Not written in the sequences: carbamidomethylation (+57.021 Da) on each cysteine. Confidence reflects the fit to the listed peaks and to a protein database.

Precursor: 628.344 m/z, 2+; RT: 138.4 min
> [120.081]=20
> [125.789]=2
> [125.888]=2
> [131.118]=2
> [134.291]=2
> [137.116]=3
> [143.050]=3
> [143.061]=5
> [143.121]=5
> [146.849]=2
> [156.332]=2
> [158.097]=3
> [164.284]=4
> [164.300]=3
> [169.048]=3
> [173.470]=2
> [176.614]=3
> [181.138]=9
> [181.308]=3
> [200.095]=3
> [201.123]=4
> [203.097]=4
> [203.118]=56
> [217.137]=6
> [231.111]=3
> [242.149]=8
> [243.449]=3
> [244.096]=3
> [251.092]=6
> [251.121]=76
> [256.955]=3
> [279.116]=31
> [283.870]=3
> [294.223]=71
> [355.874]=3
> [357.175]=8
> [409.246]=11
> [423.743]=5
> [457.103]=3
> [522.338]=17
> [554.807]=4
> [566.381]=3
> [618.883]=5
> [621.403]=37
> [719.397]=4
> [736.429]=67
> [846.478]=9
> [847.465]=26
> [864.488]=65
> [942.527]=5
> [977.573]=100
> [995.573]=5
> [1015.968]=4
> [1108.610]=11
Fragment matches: immonium F at 120.081, y1 at 181.138, int. LQ at 242.149, a2 at 251.121, b2 at 279.116, y2 at 294.223, int. LQD at 357.175, y3 at 409.246, y7-H2O 2+ at 423.743, y4 at 522.338, y9 2+ at 554.807, y5 at 621.403, y6-NH3 at 719.397, y6 at 736.429, y7-H2O at 846.478, y7-NH3 at 847.465, y7 at 864.488, y8 at 977.573, y9 at 1108.610
Best match: FMLQDVLDLR[+6.0201]
ID confidence: good, 90%
Alternatives: FMLQDVIDLR[+6.0201] - speculative, 5%
Modifications: a heavy SILAC label on R10
Formula: C50[13C]6H92N14O16S
Monoisotopic mass: 1254.6738 Da
Matched intensity: 77%
Cleavages seen: 9 of 9
Observed mass: 1254.673 Da
Residues whose order the peaks leave open: none

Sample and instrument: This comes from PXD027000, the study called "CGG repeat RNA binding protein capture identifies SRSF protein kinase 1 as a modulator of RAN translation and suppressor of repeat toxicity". The biological material was derived from Homo sapiens. The sample: strain: HEK293T; material: cells; extract: FLAG pull-down of PP7-tagged RNA. Enzyme used for proteolysis: trypsin. Instrument and fragmentation method: Orbitrap Fusion, HCD.